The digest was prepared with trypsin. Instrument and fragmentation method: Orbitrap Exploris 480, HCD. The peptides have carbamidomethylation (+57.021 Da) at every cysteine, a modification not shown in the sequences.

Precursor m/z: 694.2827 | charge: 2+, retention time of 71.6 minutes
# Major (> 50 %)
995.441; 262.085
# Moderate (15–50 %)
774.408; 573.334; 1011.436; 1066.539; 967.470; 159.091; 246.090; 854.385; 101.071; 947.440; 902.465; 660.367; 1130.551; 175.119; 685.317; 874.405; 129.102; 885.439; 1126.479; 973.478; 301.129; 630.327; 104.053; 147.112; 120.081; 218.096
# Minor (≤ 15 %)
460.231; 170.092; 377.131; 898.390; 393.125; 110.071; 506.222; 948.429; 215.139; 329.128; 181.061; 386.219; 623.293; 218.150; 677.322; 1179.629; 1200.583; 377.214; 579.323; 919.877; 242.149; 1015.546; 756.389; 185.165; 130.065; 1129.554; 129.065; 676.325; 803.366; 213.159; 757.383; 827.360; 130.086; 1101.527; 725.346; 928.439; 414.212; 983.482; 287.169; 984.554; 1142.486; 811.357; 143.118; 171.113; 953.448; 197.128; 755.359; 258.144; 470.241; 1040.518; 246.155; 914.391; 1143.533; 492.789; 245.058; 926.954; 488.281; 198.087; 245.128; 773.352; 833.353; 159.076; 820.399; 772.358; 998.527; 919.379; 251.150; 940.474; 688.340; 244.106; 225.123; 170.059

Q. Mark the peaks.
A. [(175.119, "y1 +R"), (460.231, "y4 +PGM"), (623.293, "y5 +Y"), (811.357, "y7 +GM"), (898.390, "y8 +S"), (995.441, "y9 +P"), (1126.479, "y10 +M"), (262.085, "b2 +NM(ox)"), (393.125, "b3 +M"), (198.087, "b2-CH4SO"), (245.058, "b2-NH3"), (329.128, "b3-CH4SO"), (104.053, "imm. M")]

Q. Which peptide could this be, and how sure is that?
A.
1. NM(ox)MPSGMYPGMR (high)
Likely interfering peptide: WGGLVADHDAFAK, 2+, precursor 693.84. Ions: y1 147.112, y2 218.150, b2 244.106, b3 301.129, b4 414.212, y6 688.340, y7 803.366, y8 874.405, y9 973.478